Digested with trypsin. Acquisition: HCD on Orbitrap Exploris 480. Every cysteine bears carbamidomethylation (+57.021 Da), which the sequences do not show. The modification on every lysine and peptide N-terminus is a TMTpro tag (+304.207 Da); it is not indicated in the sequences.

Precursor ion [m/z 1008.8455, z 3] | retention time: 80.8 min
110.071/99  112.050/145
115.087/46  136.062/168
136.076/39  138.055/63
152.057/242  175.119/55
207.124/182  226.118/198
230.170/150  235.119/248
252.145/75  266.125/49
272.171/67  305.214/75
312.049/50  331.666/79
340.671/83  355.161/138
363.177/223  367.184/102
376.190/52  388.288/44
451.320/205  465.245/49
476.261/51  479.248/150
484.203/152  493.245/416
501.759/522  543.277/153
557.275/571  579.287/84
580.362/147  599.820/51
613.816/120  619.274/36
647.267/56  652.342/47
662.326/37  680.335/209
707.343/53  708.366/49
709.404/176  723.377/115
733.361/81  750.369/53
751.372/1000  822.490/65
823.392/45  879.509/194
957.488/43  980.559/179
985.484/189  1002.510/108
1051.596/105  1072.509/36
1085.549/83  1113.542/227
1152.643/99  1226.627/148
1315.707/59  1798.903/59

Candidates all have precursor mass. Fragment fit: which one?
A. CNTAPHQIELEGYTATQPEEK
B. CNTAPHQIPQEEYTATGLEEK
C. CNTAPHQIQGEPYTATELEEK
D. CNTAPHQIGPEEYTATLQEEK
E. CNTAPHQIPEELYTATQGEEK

Answer: B, CNTAPHQIPQEEYTATGLEEK. Looking at matched b and y ions, we get 14 for A, 20 for B, 16 for C, 15 for D and 14 for E.

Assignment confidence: 99%
Explained peaks: 751.372 is b4, 557.275 is b7^2+, 493.245 is b6^2+, 235.119 is internal PH, 1113.542 is b7, 363.177 is internal PHQ, 680.335 is b3, 451.320 is y1, 226.118 is internal PQ, 879.509 is y5, 985.484 is b6, 207.124 is internal PH-28, 980.559 is y6, 709.404 is y3, 484.203 is internal PQEE, 1226.627 is b8, 580.362 is y2, 355.161 is internal PQE, 613.816 is b8^2+, 723.377 is a4, 1051.596 is y7, 1152.643 is y8, 110.071 is immonium H, 579.287 is b2, 1085.549 is a7, 733.361 is b4-18, 305.214 is tag ion, 822.490 is y4, 1798.903 is y13, 1315.707 is y9, 647.267 is internal PQEEY, 476.261 is internal PHQI, 266.125 is internal HQ, 465.245 is b1, 652.342 is a3, 957.488 is a6, 136.076 is immonium Y, 662.326 is b3-18